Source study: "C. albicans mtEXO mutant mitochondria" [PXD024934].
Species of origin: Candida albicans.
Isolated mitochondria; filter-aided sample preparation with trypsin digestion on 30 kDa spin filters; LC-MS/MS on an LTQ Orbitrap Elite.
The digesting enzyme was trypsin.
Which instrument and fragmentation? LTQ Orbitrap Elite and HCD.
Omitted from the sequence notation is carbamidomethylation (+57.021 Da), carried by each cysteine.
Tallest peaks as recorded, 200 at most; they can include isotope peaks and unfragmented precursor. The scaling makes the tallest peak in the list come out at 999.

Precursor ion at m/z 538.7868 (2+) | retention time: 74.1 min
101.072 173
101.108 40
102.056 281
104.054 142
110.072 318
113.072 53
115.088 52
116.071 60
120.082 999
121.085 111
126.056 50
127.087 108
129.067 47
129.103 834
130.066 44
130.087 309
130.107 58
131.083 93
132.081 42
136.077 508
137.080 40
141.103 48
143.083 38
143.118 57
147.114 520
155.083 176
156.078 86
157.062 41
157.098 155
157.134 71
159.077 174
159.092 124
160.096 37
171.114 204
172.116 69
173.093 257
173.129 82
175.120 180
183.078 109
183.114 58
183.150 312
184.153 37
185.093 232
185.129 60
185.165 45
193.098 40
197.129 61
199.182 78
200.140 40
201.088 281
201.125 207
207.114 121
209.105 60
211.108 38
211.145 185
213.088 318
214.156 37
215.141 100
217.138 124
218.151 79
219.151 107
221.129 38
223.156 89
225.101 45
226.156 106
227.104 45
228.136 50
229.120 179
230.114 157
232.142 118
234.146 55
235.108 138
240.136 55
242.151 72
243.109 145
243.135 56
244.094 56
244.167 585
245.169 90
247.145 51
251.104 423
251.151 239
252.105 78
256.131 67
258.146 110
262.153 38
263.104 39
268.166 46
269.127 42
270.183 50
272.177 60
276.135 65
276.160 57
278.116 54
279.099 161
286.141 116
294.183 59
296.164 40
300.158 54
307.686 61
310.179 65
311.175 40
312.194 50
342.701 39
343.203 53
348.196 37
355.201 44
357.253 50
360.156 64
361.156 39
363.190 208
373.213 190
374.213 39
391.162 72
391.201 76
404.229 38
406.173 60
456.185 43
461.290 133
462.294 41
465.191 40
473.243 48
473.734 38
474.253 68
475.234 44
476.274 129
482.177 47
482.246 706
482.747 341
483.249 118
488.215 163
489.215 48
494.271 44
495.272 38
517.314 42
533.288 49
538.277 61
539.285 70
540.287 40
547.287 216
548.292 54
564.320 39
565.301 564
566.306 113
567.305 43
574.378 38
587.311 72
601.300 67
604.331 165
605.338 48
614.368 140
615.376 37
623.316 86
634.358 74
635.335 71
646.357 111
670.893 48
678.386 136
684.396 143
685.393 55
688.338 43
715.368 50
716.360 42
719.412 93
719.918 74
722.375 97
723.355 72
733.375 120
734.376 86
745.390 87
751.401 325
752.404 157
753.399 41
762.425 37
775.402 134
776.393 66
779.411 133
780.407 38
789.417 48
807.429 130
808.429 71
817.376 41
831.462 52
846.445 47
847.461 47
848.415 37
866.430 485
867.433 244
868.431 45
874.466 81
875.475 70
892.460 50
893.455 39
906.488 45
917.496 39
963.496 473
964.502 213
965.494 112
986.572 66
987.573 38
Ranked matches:
* IPDFQLSEK (prob. 0.99)
PTMs: none
Elemental formula: C49H77N11O16
Precursor mass error: +3.8 ppm
Protein match: Proteasome regulatory particle lid subunit (RPN7, A0A1D8PTV0)
Organism: Candida albicans
Annotated peaks: 101.072 immonium Q, 101.108 immonium K, 102.056 immonium E, 120.082 immonium F, 121.085 immonium F iso1, 129.103 y1-H2O, 130.087 y1-NH3, 130.107 y1-H2O iso1, 147.114 y1, 183.150 a2, 184.153 a2 iso1, 211.145 b2, 258.146 y2-H2O, 276.160 y2, 360.156 int PDF, 363.190 y3, 391.162 int DFQ, 473.243 b4, 473.734 y8-NH3 2+, 476.274 y4, 482.246 y8 2+, 482.747 y8 2+ iso1, 483.249 y8 2+ iso2, 488.215 int PDFQ, 489.215 int PDFQ iso1, 587.311 y5-NH3, 601.300 b5, 604.331 y5, 605.338 y5 iso1, 688.338 int PDFQLS, 751.401 y6, 752.404 y6 iso1, 848.415 y7-H2O, 866.430 y7, 867.433 y7 iso1, 868.431 y7 iso2